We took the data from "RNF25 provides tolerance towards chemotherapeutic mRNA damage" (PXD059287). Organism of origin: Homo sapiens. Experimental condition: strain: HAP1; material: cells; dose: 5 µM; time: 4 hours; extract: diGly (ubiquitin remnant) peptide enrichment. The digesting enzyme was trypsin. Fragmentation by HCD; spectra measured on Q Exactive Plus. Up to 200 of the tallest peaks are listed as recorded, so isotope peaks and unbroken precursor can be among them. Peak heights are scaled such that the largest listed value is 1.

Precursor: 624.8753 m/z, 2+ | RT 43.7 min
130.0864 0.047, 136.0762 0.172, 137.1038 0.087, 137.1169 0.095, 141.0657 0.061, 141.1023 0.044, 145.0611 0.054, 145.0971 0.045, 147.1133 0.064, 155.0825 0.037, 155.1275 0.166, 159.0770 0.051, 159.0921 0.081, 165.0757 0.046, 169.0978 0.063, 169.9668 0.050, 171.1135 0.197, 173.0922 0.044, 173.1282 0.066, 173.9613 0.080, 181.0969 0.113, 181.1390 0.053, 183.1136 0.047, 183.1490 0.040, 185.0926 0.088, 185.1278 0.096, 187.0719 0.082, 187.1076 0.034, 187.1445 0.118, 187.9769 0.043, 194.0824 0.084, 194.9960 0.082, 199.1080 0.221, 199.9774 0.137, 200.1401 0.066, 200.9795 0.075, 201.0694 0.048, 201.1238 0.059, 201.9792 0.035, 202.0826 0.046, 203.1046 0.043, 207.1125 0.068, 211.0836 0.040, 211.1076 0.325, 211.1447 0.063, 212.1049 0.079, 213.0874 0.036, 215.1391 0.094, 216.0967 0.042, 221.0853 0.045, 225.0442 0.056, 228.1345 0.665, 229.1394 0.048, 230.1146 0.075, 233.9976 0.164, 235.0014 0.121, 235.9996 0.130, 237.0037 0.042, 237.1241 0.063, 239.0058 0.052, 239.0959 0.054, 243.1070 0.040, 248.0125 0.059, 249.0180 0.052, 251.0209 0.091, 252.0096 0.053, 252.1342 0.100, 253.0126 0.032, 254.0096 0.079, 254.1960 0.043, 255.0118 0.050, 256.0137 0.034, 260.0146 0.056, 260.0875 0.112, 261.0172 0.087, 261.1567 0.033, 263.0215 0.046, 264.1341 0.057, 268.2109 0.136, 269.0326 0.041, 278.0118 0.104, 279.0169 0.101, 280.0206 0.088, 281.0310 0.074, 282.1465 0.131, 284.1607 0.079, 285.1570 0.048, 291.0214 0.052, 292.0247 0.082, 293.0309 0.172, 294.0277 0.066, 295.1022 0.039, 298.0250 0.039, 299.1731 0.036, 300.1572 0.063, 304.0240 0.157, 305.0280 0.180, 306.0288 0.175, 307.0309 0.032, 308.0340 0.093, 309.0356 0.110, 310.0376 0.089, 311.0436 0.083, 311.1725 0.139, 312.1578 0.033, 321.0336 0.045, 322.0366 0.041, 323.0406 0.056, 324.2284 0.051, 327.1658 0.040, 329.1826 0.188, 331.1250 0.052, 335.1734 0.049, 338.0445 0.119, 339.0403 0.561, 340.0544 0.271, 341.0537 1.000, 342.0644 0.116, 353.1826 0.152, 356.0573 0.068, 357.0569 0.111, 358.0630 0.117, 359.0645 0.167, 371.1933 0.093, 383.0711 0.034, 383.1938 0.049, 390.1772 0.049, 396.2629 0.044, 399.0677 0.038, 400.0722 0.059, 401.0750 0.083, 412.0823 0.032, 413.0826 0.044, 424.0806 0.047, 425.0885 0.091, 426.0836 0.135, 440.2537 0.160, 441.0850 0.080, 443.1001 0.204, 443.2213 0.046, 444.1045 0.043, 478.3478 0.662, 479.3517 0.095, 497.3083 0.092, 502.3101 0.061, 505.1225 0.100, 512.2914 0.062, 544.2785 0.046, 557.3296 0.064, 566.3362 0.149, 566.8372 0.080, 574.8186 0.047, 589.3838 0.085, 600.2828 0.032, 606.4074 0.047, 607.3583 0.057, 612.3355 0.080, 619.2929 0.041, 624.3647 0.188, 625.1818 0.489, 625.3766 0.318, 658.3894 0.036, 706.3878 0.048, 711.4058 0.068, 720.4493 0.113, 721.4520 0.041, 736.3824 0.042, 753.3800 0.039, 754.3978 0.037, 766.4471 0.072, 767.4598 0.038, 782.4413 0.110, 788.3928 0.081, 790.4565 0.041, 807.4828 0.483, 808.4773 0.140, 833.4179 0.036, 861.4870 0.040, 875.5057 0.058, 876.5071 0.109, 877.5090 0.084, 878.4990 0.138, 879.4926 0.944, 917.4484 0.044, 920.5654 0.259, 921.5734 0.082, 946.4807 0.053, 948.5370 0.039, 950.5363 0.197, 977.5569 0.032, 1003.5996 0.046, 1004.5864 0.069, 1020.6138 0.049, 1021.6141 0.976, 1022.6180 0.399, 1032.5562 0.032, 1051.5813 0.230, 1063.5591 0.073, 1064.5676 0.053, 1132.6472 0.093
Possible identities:
#1 VQTLSNQPLLK[Label:13C(6)15N(2)] (confidence 0.99)
Modified residues: a heavy SILAC label on K11 | Molecular formula: C49[13C]6H97N13[15N]2O17 | Calculated mass: 1247.7329 Da | Share of listed intensity explained: 26% | Species: Homo sapiens | Precursor neutral mass: 1247.736 Da
Fragment matches:
1021.6141 → y_9+
228.1345 → b_2+
478.3478 → y_4+
807.4828 → y_7+
1022.6180 → y_9+ iso1
211.1076 → b_2-NH3+
920.5654 → y_8+
329.1826 → b_3+
155.1275 → y_1+
566.3362 → y_10-H2O++
311.1725 → b_3-H2O+
268.2109 → y_2+
720.4493 → y_6+
479.3517 → y_4+ iso1
137.1169 → y_1-H2O+
1132.6472 → y_10-NH3+
589.3838 → y_5-NH3+
921.5734 → y_8+ iso1
566.8372 → y_10-H2O++ iso1
1004.5864 → y_9-NH3+
200.1401 → a_2+
502.3101 → y_9-H2O++
324.2284 → internal-PLL
229.1394 → b_2+ iso1
606.4074 → y_5+
1003.5996 → y_9-H2O+
790.4565 → y_7-NH3+
721.4520 → y_6+ iso1
312.1578 → b_3-NH3+